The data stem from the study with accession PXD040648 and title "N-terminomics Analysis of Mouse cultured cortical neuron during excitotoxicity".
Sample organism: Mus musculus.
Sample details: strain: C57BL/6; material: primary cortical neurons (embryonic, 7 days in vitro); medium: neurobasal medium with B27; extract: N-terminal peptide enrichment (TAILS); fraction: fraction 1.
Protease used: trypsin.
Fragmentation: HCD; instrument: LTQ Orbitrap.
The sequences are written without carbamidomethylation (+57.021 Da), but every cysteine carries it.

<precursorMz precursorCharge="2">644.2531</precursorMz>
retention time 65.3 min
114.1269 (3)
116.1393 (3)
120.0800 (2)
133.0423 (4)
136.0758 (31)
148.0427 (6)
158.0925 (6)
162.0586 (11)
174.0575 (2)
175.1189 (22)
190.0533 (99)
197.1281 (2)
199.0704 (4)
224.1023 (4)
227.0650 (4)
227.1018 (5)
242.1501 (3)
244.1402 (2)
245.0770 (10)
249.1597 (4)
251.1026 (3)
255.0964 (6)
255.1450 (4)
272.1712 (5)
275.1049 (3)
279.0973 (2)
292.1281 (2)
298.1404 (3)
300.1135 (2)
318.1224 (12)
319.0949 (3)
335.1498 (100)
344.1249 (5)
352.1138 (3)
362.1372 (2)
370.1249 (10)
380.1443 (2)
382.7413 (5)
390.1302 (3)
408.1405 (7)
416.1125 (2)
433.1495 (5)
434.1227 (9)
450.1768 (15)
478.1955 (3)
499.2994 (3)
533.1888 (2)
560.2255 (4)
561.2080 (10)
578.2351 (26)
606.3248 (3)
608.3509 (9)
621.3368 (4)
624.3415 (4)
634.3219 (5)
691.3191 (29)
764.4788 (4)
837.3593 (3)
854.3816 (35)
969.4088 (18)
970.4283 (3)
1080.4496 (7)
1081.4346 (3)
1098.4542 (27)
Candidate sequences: {"[Acetyl]-M[Oxidation]EDYLQDCR": 0.99}
Chemical formula: C51H78N14O21S2
Error: +0.7 ppm
Matched intensity: 83%
Cleavages seen: 8 of 8
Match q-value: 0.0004
From protein: Exopolyphosphatase PRUNE1 (Prune1, Q8BIW1)
Residues: 1-9
Taxon: Mus musculus
Neutral mass: 1286.492 Da
Residues whose order the peaks leave open: none
Labelled peaks:
y2 335.1498
b1 190.0533
y6 854.3816
imm Y 136.0758
y5 691.3191
y8 1098.4542
y4 578.2351
y1 175.1189
y7 969.4088
y3 450.1768
y2-NH3 318.1224
a1 162.0586
b3-CH4SO 370.1249
y4-NH3 561.2080
int(ED) 245.0770
b3 434.1227
y8-H2O 1080.4496
int(EDY) 408.1405
y1-NH3 158.0925
b2-CH4SO 255.0964
y3-NH3 433.1495
int(ED-H2O) 227.0650
imm C(cam) 133.0423
y4-H2O 560.2255
b2 319.0949
int(EDY-H2O) 390.1302
y6-NH3 837.3593
y8-NH3 1081.4346
int(DY-CO) 251.1026
int(LQ) 242.1501
int(DY) 279.0973
b3-H2O 416.1125
b4-CH4SO 533.1888